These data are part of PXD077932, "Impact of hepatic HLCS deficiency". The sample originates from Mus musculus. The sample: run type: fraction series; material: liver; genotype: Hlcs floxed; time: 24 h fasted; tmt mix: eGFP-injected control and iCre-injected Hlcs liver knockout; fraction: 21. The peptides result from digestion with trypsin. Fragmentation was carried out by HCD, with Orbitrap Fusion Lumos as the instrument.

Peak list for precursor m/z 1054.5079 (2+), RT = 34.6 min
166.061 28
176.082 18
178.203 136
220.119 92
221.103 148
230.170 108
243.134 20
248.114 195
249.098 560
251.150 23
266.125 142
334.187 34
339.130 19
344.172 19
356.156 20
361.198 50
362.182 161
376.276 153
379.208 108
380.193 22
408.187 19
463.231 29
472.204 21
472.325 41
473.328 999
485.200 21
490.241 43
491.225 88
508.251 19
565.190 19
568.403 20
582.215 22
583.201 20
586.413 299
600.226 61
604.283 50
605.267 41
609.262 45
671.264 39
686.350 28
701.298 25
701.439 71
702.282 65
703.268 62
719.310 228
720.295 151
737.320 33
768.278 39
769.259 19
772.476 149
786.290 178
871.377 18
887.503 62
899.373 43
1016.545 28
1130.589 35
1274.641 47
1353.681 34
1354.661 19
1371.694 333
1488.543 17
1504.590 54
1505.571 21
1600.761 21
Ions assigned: 230.170 [whole tag], 243.134 [LE internal], 248.114 [b2-H2O], 249.098 [b2-NH3], 251.150 [HL internal], 266.125 [b2], 356.156 [PGSN internal], 361.198 [b3-H2O], 362.182 [b3-NH3], 376.276 [y1], 379.208 [b3], 380.193 [HLE internal], 472.204 [LEND internal], 473.328 [y2], 485.200 [PGSNE internal], 490.241 [b4-H2O], 491.225 [b4-NH3], 508.251 [b4], 568.403 [y3-H2O], 586.413 [y3], 600.226 [PGSNED internal], 604.283 [b5-H2O], 605.267 [b5-NH3], 686.350 [y11++], 701.439 [y4], 719.310 [b6-H2O], 720.295 [b6-NH3], 737.320 [b6], 772.476 [y5], 887.503 [y6], 1016.545 [y7], 1130.589 [y8], 1274.641 [y10], 1353.681 [y11-H2O], 1354.661 [y11-NH3], 1371.694 [y11], 1504.590 [b14-H2O], 1505.571 [b14-NH3], 1600.761 [y13]
Potential peptides: {"QHLENDPGSNEDADIPK(tmt)": 0.99}
PTMs: a TMT 6/10/11-plex tag on K17
Chemical formula: C85[13C]4H139N24[15N]O34
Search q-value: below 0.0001
Protein: Thioredoxin-like protein 1 (Txnl1, Q8CDN6)
Residues the ladder does not order: Q1-H2, N5-D6, G8-S9